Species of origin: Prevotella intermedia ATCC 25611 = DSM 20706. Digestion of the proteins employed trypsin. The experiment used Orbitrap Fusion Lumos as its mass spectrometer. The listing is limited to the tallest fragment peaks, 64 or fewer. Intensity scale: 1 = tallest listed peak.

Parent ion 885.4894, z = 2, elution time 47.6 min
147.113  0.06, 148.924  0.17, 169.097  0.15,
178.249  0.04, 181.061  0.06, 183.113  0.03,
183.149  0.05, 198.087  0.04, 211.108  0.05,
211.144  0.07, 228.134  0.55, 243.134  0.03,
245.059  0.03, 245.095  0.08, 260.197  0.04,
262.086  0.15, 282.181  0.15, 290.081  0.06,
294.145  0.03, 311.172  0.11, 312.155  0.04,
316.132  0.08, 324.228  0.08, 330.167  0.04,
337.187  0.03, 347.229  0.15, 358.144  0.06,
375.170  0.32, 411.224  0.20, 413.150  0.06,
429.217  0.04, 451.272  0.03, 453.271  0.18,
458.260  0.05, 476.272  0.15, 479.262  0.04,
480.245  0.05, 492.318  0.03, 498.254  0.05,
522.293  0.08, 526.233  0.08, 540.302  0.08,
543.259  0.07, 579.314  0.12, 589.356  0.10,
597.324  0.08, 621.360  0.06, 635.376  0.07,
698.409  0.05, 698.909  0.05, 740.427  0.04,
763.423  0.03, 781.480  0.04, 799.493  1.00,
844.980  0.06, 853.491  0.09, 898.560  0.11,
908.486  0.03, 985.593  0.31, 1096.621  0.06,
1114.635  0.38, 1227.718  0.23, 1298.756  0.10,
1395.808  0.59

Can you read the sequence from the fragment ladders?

Precursor (2+) at m/z 885.4894: neutral mass 1768.964 Da.

Stepping through the y ions from the C-terminus, beginning from water plus a proton (19.018):
y1 147.113: +128.095 = K
y2 260.197: +113.084 = L/I
y3 347.229: +87.032 = S
y4 476.272: +129.043 = E
y5 589.356: +113.084 = L/I
y7 799.493: +210.137 = tentatively L/I + P, order unknown
y8 898.560: +99.067 = V
y9 985.593: +87.033 = S
y10 1114.635: +129.042 = E
y11 1227.718: +113.083 = L/I
y12 1298.756: +71.038 = A
y13 1395.808: +97.052 = P
Spacing between the final y ion and MH+: 374.16 = a gap of unknown composition

Start at 1.007 (a proton) and follow the b series from the N-terminus:
b2 228.134: +227.127 = tentatively A + R, or L/I + N, or Q + V, order unknown
b3 375.170: +147.036 = M(+15.99)
b5 543.259: +168.089 = tentatively A + P, order unknown

That gives [227.127]M(+15.99)PALESV[210.137]LESLK; these steps do not settle the rest. Read L as L or I.

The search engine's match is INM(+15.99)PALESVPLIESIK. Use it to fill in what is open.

227.127 Da is IN, whose residues add up to 227.127.
210.137 Da is PL, whose residues add up to 210.137.
Peptide mass: 1768.964 Da (calculated).

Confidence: very high, 99%
Ions assigned: 147.113 y1, 169.097 internal PA, 183.149 internal PL-CO, 211.108 b2-NH3, 211.144 internal PL, 228.134 b2, 243.134 internal LE, 245.095 internal M(+15.99)P, 260.197 y2, 262.086 internal NM(+15.99), 282.181 internal PAL, 311.172 b3-CH4SO, 312.155 internal LES-H2O, 316.132 internal M(+15.99)PA, 324.228 internal PLI, 330.167 internal LES, 347.229 y3, 358.144 b3-NH3, 375.170 b3, 411.224 internal PALE, 429.217 internal M(+15.99)PAL, 453.271 internal PLIE, 458.260 y4-H2O, 476.272 y4, 479.262 b5-CH4SO, 498.254 internal PALES, 526.233 b5-NH3, 540.302 internal PLIES, 543.259 b5, 589.356 y5, 597.324 internal PALESV, 698.409 y13²⁺, 698.909 y13²⁺ 13C, 781.480 y7-H2O, 799.493 y7, 853.491 parent-CH4SO²⁺, 898.560 y8, 985.593 y9, 1096.621 y10-H2O, 1114.635 y10, 1227.718 y11, 1298.756 y12, 1395.808 y13